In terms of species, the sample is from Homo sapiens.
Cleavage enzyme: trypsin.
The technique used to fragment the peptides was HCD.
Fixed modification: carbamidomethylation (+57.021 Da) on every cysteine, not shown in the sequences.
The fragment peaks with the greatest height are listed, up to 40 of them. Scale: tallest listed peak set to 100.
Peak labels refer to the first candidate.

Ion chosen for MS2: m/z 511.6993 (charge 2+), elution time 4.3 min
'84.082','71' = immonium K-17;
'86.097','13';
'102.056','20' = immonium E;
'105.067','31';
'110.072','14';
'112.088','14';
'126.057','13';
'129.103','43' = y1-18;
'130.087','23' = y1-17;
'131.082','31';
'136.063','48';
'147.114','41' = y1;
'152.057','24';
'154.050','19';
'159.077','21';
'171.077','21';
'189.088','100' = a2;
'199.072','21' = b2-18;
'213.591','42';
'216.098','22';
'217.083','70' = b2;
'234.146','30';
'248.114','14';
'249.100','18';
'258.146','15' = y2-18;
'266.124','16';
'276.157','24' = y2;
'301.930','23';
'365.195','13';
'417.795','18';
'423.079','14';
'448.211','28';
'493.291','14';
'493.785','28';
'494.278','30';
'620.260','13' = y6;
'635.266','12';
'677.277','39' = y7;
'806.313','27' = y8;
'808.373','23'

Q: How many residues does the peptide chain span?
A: A total of 10 residues.

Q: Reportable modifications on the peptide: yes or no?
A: Negative.

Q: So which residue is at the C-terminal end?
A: K, lysine.

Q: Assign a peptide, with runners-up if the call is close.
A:
1) SEEGGDGDEK | 99%

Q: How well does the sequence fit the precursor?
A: Referenced to the computed m/z of 511.6991, the error is +0.4 ppm.